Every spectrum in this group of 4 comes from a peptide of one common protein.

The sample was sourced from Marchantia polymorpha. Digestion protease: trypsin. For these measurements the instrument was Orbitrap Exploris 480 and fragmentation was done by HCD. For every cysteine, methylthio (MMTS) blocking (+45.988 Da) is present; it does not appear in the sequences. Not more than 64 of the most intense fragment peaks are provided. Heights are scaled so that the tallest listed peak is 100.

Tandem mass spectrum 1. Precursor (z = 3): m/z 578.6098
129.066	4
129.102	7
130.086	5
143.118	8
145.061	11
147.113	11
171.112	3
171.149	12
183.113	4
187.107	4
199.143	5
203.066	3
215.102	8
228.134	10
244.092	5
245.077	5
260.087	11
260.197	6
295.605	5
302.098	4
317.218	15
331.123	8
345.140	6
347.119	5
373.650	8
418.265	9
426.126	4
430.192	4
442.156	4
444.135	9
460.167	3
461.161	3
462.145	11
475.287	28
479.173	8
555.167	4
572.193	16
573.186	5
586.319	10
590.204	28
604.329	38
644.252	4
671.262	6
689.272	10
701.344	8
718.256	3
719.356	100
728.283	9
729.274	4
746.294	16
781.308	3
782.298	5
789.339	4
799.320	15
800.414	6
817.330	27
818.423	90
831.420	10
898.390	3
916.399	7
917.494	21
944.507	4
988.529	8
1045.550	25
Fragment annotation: 129.07 int. GA, 129.10 y1-H2O, 130.09 y1-NH3, 143.12 int. AV-CO, 145.06 b2, 147.11 y1, 171.11 int. AV, 171.15 int. VV-CO, 187.11 int. VD-CO, 199.14 int. VV, 203.07 int. DS, 215.10 int. VD, 228.13 int. QV, 244.09 int. DQ, 245.08 int. DE, 260.09 b3, 260.20 y2, 302.10 int. DEG, 317.22 y3, 331.12 int. SDQ, 345.14 int. EGTG, 347.12 b4, 418.27 y4, 430.19 int. SDQV, 444.14 b5-H2O, 462.15 b5, 475.29 y5, 572.19 b6-H2O, 586.32 y6-H2O, 590.20 b6, 604.33 y6, 671.26 b7-H2O, 689.27 b7, 701.34 y7-H2O, 719.36 y7, 728.28 b8-H2O, 729.27 b8-NH3, 746.29 b8, 789.34 a9, 799.32 b9-H2O, 800.41 y8-H2O, 817.33 b9, 818.42 y8, 898.39 b10-H2O, 916.40 b10, 917.49 y9, 988.53 y10, 1045.55 y11
Best candidate: SGDSDQVGAVVDEGTGLK
Confidence: secure, 99%

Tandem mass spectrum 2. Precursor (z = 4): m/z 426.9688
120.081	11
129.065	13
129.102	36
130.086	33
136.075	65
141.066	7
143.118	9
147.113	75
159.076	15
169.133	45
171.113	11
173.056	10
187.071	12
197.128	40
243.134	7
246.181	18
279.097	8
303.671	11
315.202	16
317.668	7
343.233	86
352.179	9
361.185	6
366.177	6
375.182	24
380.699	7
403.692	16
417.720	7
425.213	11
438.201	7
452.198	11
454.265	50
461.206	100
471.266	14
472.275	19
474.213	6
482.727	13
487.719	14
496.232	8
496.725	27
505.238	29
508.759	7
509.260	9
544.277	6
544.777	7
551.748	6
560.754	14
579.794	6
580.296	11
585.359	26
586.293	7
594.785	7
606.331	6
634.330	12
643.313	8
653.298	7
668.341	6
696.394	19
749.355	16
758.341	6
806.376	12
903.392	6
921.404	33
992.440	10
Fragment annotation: 129.10 y1-H2O, 130.09 y1-NH3, 136.08 immonium Y, 147.11 y1, 159.08 int. GE-CO, 169.13 int. PV-CO, 173.06 int. DG, 187.07 int. GE, 197.13 int. PV, 243.13 int. IE, 246.18 y2, 279.10 int. YD, 317.67 b5++, 343.23 y3, 366.18 b6-H2O++, 375.18 b6++, 403.69 b7++, 452.20 b8-H2O++, 454.27 y4-H2O, 461.21 b8++, 471.27 b4, 472.28 y4, 487.72 b9-H2O++, 496.73 b9++, 551.75 b10-H2O++, 560.75 b10++, 585.36 y5, 606.33 a5, 634.33 b5, 696.39 y6-NH3, 749.36 b6, 806.38 b7, 903.39 b8-H2O, 921.40 b8, 992.44 b9
Best candidate: RKGEYDGDAQIEPVK
Confidence: secure, 99%

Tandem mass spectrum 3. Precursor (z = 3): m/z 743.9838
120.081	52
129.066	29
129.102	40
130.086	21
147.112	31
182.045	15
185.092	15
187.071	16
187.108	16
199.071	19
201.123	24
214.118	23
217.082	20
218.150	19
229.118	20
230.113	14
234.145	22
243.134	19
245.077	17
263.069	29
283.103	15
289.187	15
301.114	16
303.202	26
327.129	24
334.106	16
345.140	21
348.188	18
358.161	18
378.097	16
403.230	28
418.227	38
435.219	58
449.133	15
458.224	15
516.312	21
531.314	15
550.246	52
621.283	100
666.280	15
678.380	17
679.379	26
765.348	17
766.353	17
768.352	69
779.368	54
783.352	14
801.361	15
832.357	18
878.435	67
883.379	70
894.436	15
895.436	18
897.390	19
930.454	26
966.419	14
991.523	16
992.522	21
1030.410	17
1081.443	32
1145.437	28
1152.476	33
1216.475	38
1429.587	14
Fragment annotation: 120.08 immonium F, 129.07 b2, 129.10 y1-H2O, 130.09 y1-NH3, 147.11 y1, 187.07 int. AD, 199.07 int. TD-H2O, 201.12 int. DL-CO, 214.12 int. VGG, 217.08 int. TD, 229.12 int. DL, 230.11 b3, 234.15 y2, 243.13 int. LE, 245.08 int. ED, 263.07 int. DM(+15.99), 327.13 b4-H2O, 334.11 int. ADM(+15.99), 345.14 b4, 348.19 y3, 358.16 int. DLE, 378.10 int. DM(+15.99)D, 435.22 y4, 449.13 int. ADM(+15.99)D, 458.22 b5, 550.25 y5, 621.28 y6, 768.35 y7, 783.35 b8-H2O, 801.36 b8, 883.38 y8, 897.39 b10-H2O, 966.42 y9-CH4SO, 1030.41 y9, 1081.44 y10-CH4SO, 1145.44 y10, 1152.48 y11-CH4SO, 1216.48 y11, 1429.59 y14
Best candidate: GATDLEDVGGVADM(+15.99)DFADSNSK
Confidence: secure, 99%

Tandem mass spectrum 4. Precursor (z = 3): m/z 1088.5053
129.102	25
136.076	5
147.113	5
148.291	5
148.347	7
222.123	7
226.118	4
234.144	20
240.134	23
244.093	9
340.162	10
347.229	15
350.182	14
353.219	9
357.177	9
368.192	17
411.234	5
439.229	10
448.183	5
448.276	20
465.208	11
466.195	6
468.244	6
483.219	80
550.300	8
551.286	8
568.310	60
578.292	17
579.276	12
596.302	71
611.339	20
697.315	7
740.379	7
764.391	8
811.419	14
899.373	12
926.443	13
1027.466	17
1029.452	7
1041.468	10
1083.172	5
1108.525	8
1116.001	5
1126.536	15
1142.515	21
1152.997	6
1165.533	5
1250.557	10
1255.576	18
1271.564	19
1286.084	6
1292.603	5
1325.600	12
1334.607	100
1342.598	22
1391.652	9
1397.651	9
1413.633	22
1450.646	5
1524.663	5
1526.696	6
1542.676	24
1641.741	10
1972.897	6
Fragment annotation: 129.10 y1-H2O, 136.08 immonium Y, 147.11 y1, 222.12 b2-H2O, 226.12 int. PAG, 234.14 y2, 240.13 b2, 244.09 int. QD, 340.16 int. PAGN, 347.23 y3, 350.18 b3-H2O, 357.18 int. QDI, 368.19 b3, 439.23 int. PAGNV, 448.28 y4, 465.21 b4-H2O, 466.20 b4-NH3, 483.22 b4, 568.31 a5, 578.29 b5-H2O, 579.28 b5-NH3, 596.30 b5, 611.34 y5, 740.38 y6, 764.39 b7, 811.42 y7, 926.44 y8, 1041.47 y9, 1142.52 y10, 1250.56 y23++, 1271.56 y11, 1286.08 y24++, 1292.60 b12, 1334.61 y25++, 1342.60 y12, 1413.63 y13, 1524.66 y14-H2O, 1542.68 y14, 1641.74 y15
Best candidate: (-17.03)-QKQDIPAGNVEESDKVEAAETDDAEYTLSK
Confidence: secure, 99%

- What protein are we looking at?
  RRM domain-containing protein (AXG93_203s1170, A0A176VK52).

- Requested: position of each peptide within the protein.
  QKQDIPAGNVEESDKVEAAETDDAEYTLSK (161-190), RKGEYDGDAQIEPVK (195-209), SGDSDQVGAVVDEGTGLK (245-262), GATDLEDVGGVADMDFADSNSK (331-352).

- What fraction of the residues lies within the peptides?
  85 of its 697 residues (12%).